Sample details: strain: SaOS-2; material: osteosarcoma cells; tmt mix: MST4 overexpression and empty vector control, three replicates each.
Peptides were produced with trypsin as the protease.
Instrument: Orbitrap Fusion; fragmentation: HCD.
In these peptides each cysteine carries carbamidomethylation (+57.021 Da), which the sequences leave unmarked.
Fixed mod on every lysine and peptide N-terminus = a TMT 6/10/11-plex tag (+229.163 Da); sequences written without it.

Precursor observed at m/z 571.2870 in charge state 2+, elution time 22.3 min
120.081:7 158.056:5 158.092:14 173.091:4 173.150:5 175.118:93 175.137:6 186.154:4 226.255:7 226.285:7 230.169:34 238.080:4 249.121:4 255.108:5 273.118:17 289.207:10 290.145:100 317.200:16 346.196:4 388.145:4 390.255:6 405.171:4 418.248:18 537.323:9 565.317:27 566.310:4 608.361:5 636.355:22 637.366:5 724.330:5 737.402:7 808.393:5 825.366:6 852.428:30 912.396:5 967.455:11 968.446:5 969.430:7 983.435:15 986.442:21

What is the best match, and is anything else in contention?
1. STFATDDR (99%)

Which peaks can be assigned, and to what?
immonium F 120.081; y1-NH3 158.092; internal AT 173.091; y1 175.118; whole tag 230.169; internal TF 249.121; y2-NH3 273.118; a1 289.207; y2 290.145; b1 317.200; y3-NH3 388.145; a2 390.255; y3 405.171; b2 418.248; a3 537.323; b3 565.317; a4 608.361; b4 636.355; y6 724.330; b5 737.402; y7 825.366; b6 852.428; b7 967.455

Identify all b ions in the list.
b1, b2, b3, b4, b5, b6 and b7.

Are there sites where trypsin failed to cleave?
Zero.

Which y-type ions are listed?
y1, y2, y3, y6 and y7.